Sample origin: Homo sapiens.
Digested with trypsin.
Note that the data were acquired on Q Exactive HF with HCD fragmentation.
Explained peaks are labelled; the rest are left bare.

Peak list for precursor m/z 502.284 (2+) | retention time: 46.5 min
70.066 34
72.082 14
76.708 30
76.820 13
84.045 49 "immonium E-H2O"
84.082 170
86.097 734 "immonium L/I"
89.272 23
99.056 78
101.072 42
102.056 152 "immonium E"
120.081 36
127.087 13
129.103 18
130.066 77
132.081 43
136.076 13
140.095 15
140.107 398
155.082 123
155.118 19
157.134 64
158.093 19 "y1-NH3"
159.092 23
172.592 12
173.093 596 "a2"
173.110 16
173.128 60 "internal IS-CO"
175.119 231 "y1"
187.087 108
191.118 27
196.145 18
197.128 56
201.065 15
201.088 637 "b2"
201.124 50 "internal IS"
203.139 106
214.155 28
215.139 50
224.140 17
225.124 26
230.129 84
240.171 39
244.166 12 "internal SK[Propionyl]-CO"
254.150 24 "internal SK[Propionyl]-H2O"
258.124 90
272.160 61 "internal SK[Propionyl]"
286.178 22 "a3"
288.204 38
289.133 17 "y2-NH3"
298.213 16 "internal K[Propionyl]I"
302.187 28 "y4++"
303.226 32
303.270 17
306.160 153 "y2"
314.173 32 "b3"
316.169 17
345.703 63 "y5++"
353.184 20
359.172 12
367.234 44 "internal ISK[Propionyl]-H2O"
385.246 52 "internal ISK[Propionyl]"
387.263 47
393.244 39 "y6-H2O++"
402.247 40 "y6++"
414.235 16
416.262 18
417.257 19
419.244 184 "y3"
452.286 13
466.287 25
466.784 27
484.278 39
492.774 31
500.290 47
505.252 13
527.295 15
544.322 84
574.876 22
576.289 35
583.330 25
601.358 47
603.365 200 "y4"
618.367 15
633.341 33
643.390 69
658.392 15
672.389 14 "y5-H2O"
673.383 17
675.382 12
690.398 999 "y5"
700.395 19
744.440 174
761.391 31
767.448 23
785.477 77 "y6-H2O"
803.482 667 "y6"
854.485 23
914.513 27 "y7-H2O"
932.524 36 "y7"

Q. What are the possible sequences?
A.
* AEISK[Propionyl]IMR - 90%

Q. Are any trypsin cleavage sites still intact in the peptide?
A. The peptide contains none.

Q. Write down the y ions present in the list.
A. y1, y2, y3, y4, y5, y6 and y7.

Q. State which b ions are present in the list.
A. b2 and b3.

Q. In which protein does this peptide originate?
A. OCIA domain-containing protein 2 (OCIAD2, Q56VL3), residues 37 to 44.